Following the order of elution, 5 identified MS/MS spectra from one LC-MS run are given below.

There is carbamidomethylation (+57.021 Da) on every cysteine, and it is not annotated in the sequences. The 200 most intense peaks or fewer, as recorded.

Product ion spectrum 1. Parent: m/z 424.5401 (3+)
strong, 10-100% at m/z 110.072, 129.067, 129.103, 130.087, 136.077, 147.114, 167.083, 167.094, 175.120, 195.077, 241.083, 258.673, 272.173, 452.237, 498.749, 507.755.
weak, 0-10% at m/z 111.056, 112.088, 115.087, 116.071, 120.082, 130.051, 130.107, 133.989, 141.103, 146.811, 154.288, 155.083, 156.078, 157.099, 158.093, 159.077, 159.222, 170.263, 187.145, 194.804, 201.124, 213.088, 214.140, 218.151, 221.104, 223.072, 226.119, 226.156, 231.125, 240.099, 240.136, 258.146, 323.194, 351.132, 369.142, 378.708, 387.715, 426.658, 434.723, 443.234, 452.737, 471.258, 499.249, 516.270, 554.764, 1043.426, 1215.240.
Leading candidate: (pyro)-QEQEEEGRKR
How sure: 99%
Not ruled out: n/a
PTMs: cyclisation to pyroglutamate on the N-terminus; Theoretical neutral mass: 1270.5902 Da; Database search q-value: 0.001; From protein: Cytosolic acyl coenzyme A thioester hydrolase (ACOT7, O00154); Protein's organism: Homo sapiens
Peak annotations:
112.088 → R-NH3 immonium
158.093 → y1-NH3+
175.120 → y1+
213.088 → a2+
223.072 → b2-H2O+
241.083 → b2+
258.673 → y4++
323.194 → y5++
351.132 → b3-H2O+
369.142 → b3+
378.708 → y6-H2O++
387.715 → y6++
443.234 → y7-H2O++
452.237 → y7++
452.737 → y7++ isotope
507.755 → y8-NH3++
516.270 → y8++

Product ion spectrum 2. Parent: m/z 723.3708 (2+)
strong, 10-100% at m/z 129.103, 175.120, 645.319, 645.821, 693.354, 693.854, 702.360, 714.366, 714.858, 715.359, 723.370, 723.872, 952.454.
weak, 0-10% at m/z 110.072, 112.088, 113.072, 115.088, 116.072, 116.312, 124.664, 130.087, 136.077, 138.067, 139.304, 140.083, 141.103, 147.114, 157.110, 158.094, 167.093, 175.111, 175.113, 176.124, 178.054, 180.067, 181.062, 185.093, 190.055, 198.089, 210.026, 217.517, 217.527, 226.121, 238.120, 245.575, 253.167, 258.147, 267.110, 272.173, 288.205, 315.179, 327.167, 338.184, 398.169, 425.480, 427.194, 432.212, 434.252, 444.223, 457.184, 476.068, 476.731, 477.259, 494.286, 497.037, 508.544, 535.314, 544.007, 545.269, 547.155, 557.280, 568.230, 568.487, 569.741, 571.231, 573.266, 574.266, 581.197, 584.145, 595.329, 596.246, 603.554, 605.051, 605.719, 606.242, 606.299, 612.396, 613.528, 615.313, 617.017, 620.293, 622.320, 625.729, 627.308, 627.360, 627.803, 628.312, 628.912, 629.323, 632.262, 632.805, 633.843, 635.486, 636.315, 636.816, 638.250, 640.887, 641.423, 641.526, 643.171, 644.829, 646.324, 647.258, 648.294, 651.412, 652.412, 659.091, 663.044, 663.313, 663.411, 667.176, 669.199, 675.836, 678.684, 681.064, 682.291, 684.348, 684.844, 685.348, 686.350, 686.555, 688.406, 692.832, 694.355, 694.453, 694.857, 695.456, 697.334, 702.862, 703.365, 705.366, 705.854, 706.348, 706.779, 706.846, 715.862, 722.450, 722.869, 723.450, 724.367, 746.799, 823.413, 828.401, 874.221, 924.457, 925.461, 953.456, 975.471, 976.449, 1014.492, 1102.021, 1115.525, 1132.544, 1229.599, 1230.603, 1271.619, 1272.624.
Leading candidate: ASREEIHEYRR
How sure: 99%
Not ruled out: n/a
PTMs: none; Theoretical neutral mass: 1444.7171 Da; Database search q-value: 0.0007; From protein: Alpha-internexin (INA, Q16352); Protein's organism: Homo sapiens
Peak annotations:
110.072 → H immonium
112.088 → R-NH3 immonium
136.077 → Y immonium
157.110 → y1-H2O+
158.094 → y1-NH3+
175.120 → y1+
176.124 → y1+ isotope
267.110 → internal HE
315.179 → b3+
427.194 → b4-NH3+
444.223 → b4+
476.731 → b8++
477.259 → y3-NH3+
494.286 → y3+
545.269 → a5+
557.280 → y8-H2O++
573.266 → b5+
574.266 → b5+ isotope
606.299 → y4-NH3+
627.308 → b10-H2O++
627.803 → b10-NH3++
636.315 → b10++
636.816 → b10++ isotope
686.350 → b6+
714.366 → prec-H2O++
714.858 → prec-NH3++
715.359 → prec-NH3++ isotope
715.862 → prec-NH3++ 2nd isotope
723.370 → prec++
723.872 → prec++ isotope
724.367 → prec++ 2nd isotope
823.413 → b7+
924.457 → a8+
925.461 → a8+ isotope
952.454 → b8+
953.456 → b8+ isotope
1115.525 → b9+
1271.619 → b10+
1272.624 → b10+ isotope

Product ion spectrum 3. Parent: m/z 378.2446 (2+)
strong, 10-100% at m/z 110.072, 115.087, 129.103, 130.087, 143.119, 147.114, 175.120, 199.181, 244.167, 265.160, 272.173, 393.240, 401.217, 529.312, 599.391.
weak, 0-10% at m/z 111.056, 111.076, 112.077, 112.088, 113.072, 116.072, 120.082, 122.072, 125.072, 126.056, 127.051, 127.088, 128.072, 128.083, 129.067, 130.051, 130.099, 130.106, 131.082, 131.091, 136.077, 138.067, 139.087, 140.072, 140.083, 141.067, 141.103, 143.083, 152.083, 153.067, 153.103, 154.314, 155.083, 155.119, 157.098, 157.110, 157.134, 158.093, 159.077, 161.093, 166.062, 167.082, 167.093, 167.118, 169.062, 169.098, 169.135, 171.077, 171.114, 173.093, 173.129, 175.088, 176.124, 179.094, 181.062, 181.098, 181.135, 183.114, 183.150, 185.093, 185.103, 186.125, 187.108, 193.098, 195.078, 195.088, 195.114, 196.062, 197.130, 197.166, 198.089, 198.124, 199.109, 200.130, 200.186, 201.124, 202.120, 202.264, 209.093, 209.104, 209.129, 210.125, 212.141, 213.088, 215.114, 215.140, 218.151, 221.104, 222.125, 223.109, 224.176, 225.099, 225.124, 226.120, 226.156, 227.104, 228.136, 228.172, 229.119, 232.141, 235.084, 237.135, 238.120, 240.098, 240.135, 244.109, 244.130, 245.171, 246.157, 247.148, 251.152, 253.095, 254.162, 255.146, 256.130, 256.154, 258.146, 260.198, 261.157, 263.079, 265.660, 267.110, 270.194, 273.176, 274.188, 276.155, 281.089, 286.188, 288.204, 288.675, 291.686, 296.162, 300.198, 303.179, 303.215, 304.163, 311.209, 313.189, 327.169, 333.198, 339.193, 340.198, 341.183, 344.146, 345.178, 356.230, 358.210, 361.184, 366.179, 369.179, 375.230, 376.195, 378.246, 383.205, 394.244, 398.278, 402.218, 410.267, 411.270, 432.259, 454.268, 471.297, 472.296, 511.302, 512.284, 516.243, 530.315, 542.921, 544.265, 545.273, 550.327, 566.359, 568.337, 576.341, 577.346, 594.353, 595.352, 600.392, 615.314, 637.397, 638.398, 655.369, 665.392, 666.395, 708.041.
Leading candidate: KVGINPK
How sure: 90%
Not ruled out: n/a
PTMs: none; Theoretical neutral mass: 754.4701 Da; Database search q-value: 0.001; From protein: Ceramide glucosyltransferase (UGCG, Q16739); Protein's organism: Homo sapiens
Peak annotations:
129.103 → y1-H2O+
130.087 → y1-NH3+
147.114 → y1+
226.156 → y2-H2O+
228.172 → b2+
244.167 → y2+
245.171 → y2+ isotope
340.198 → y3-H2O+
341.183 → y3-NH3+
358.210 → y3+
398.278 → b4+
454.268 → y4-NH3+
471.297 → y4+
472.296 → y4+ isotope

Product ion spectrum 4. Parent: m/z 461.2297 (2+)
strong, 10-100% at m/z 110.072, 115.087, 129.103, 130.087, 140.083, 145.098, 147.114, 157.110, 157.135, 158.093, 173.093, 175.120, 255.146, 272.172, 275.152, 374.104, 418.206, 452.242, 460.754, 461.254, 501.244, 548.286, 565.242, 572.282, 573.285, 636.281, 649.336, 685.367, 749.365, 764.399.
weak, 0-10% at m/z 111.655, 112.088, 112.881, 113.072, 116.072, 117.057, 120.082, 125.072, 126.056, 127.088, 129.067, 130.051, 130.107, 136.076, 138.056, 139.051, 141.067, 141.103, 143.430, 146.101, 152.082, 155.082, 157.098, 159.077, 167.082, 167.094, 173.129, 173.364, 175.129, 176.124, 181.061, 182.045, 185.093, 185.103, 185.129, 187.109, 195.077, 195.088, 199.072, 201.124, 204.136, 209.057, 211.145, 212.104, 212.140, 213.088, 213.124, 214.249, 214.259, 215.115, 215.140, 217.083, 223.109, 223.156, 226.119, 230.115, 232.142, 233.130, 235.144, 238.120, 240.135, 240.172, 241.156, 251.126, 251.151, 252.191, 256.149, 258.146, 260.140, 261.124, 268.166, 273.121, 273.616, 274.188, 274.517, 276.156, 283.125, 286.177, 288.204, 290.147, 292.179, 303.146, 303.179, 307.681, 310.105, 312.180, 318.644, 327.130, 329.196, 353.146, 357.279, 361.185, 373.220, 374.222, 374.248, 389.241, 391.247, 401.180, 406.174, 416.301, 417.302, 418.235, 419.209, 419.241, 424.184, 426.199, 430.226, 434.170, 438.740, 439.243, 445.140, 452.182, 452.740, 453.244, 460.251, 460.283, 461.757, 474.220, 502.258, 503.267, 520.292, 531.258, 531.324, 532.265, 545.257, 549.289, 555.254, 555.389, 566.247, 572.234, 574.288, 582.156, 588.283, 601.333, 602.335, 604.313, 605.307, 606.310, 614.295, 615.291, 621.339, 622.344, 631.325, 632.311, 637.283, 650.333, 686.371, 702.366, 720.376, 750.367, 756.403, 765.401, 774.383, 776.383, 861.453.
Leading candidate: TALAM(ox)GADR
How sure: 99%
Not ruled out: n/a
PTMs: oxidation on M5; Theoretical neutral mass: 920.4386 Da; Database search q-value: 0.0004; From protein: Electron transfer flavoprotein subunit beta (ETFB, P38117); Protein's organism: Homo sapiens
Peak annotations:
112.088 → R-NH3 immonium
145.098 → a2+
146.101 → a2+ isotope
155.082 → b2-H2O+
157.110 → y1-H2O+
158.093 → y1-NH3+
173.093 → b2+
175.120 → y1+
176.124 → y1+ isotope
251.126 → y5-CH4SO++
268.166 → b3-H2O+
273.121 → y2-NH3+
283.125 → y5++
286.177 → b3+
290.147 → y2+
318.644 → y6++
361.185 → y3+
401.180 → y4-NH3+
418.206 → y4+
419.209 → y4+ isotope
501.244 → y5-CH4SO+
565.242 → y5+
566.247 → y5+ isotope
572.282 → y6-CH4SO+
573.285 → y6-CH4SO+ isotope
574.288 → y6-CH4SO+ 2nd isotope
604.313 → a7+
614.295 → b7-H2O+
632.311 → b7+
636.281 → y6+
637.283 → y6+ isotope
685.367 → y7-CH4SO+
686.371 → y7-CH4SO+ isotope
749.365 → y7+
750.367 → y7+ isotope
756.403 → y8-CH4SO+
Likely interfering peptide: RYVETPR, charge 2, m/z 460.75; its peaks: y2+ 272.172, y3+ 373.220, b3+ 419.241, b4+ 548.286, y5+ 601.333, b5+ 649.336, y6+ 764.399

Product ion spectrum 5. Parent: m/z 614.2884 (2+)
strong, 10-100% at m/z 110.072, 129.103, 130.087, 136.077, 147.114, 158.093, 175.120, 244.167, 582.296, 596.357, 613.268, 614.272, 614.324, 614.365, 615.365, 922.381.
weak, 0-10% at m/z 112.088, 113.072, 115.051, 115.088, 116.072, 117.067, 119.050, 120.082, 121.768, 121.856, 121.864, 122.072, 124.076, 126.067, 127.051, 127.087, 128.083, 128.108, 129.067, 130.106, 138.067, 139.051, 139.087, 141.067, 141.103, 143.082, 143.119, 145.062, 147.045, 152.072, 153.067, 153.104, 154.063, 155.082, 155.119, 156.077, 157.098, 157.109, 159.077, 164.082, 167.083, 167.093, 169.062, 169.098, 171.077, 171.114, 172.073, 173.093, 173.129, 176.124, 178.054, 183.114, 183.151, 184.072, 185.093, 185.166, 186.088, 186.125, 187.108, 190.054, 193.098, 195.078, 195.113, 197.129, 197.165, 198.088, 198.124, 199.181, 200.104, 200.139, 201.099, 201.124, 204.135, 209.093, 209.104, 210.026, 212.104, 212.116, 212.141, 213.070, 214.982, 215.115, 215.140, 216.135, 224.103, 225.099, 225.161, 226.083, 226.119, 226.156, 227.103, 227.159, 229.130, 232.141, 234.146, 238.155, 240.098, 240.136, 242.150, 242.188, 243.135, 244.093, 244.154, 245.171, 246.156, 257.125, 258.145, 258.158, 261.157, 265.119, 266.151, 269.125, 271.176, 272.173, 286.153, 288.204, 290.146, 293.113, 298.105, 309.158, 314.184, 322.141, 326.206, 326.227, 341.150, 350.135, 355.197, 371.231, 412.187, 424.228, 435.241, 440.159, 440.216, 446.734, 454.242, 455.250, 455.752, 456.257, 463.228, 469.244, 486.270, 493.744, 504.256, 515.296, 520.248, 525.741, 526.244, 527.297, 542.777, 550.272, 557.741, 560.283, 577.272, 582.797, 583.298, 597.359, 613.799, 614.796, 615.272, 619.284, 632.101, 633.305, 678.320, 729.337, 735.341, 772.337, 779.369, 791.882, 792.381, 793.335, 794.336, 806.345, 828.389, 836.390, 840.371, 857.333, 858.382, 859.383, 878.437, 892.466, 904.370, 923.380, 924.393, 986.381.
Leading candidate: LKECM(ox)DM(ox)LR
How sure: 90%
Not ruled out: n/a
PTMs: oxidation on M5 and oxidation on M7; Theoretical neutral mass: 1226.5458 Da; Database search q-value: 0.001; From protein: Glutaminase kidney isoform, mitochondrial (GLS, O94925); Protein's organism: Homo sapiens
Peak annotations:
112.088 → R-NH3 immonium
157.109 → y1-H2O+
158.093 → y1-NH3+
175.120 → y1+
176.124 → y1+ isotope
225.161 → b2-NH3+
242.188 → b2+
271.176 → y2-NH3+
288.204 → y2+
371.231 → b3+
435.241 → y3+
486.270 → y4-CH4SO+
525.741 → y8-CH4SO++
526.244 → y8-CH4SO++ isotope
550.272 → y4+
557.741 → y8++
633.305 → y5-CH4SO+
793.335 → b6+
794.336 → b6+ isotope
857.333 → y6+
922.381 → y7-CH4SO+
923.380 → y7-CH4SO+ isotope
986.381 → y7+

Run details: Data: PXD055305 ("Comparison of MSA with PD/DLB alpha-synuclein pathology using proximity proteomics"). The sample derives from Homo sapiens. The study compares alpha-synuclein interactomes in post-mortem brain from multiple system atrophy and Parkinson's disease/dementia with Lewy bodies. It uses in-situ proximity labelling (biotinylation by antibody recognition, BAR) with antibodies against phosphorylated serine 129 alpha-synuclein (aggregates) or total alpha-synuclein, plus an antibody-omission control, on pooled forebrain (caudate/putamen) and midbrain sections. BAR proximity biotinylation on striatal and midbrain sections; streptavidin magnetic bead capture; in-gel trypsin digestion; LC-MS/MS on Orbitrap Fusion; quantified by MaxQuant LFQ and Scaffold total normalized spectra. Recorded for this sample: material: post-mortem brain sections (striatum and midbrain, pooled); extract: streptavidin bead capture of BAR-biotinylated proteins. The protein sample was treated with trypsin for digestion. The instrument in this experiment was Orbitrap Fusion; ions were fragmented by HCD.